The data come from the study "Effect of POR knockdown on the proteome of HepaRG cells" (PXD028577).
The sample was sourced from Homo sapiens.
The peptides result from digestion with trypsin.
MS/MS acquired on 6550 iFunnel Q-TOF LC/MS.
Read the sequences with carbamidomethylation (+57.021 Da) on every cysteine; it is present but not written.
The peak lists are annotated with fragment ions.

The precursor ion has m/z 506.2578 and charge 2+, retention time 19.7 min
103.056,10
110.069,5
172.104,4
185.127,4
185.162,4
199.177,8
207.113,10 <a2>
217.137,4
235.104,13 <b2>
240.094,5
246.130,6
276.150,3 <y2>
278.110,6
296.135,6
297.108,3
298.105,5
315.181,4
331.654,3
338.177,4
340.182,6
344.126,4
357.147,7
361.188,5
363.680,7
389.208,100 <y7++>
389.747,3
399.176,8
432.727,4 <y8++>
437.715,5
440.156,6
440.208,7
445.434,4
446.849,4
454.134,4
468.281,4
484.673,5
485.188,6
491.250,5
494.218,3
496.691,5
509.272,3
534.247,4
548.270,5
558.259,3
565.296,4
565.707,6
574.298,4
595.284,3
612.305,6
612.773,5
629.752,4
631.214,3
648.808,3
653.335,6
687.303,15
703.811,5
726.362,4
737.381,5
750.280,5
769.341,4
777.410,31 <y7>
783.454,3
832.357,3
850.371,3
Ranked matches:
1. FSPGYAIEK (uncertain)